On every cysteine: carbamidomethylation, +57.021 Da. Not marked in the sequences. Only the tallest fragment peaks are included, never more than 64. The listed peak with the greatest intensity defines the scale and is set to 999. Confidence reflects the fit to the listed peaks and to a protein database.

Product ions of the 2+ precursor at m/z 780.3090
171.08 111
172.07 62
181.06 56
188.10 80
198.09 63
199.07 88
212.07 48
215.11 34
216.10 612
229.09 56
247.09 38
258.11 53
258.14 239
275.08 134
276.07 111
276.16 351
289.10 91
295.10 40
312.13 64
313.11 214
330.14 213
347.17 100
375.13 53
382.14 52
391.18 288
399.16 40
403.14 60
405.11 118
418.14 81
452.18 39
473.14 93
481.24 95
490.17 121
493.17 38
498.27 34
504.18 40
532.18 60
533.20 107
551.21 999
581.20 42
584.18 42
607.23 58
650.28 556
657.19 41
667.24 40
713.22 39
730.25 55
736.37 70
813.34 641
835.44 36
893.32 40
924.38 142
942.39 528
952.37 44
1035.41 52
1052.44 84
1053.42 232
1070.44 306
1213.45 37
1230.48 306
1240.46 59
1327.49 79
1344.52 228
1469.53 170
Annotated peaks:
| m/z | ion |
|---|---|
| 276.16 | y2 |
| 391.18 | y3 |
| 551.21 | y4 |
| 650.28 | y5 |
| 813.34 | y6 |
| 942.39 | y7 |
| 1070.44 | y8 |
| 1230.48 | y9 |
| 1344.52 | y10 |
| 216.10 | b2 |
| 330.14 | b3 |
| 490.17 | b4 |
| 258.14 | y2-H2O |
| 533.20 | y4-H2O |
| 924.38 | y7-H2O |
| 1052.44 | y8-H2O |
| 1053.42 | y8-NH3 |
| 1213.45 | y9-NH3 |
| 607.23 | y9-NH3(2+) |
| 1327.49 | y10-NH3 |
| 198.09 | b2-H2O |
| 199.07 | b2-NH3 |
| 312.13 | b3-H2O |
| 313.11 | b3-NH3 |
| 473.14 | b4-NH3 |
| 730.25 | b6-NH3 |
| 893.32 | b7-NH3 |
| 188.10 | a2 |
| 229.09 | int. NN |
| 247.09 | int. NC-CO |
| 258.11 | int. QE |
| 275.08 | int. NC |
| 276.07 | int. CD |
| 289.10 | int. CQ |
| 375.13 | int. VCD |
| 403.14 | int. NCQ |
| 405.11 | int. CDE |
| 418.14 | int. CQE |
| 504.18 | int. VCDE |
| 532.18 | int. NCQE |
| 581.20 | int. CQEY |
Potential peptides:
1. TNNCQEYVCDEK (0.99)
Calculated monoisotopic mass: 1558.6028 Da; Precursor error: +0.4 ppm; Intensity explained: 85%; Bonds covered: 9 of 11; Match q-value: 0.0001; Organism: Entamoeba histolytica

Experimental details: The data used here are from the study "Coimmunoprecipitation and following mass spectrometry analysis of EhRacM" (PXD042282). The sample was obtained from Entamoeba histolytica HM-1:IMSS. Sample details: strain: HM-1:IMSS; material: trophozoites; genotype: HA-EhRacM overexpression; treatment: DSP crosslinking; medium: BIS medium; extract: anti-HA co-immunoprecipitation eluate. Digestion of the proteins employed trypsin. MS used: Orbitrap Fusion Lumos.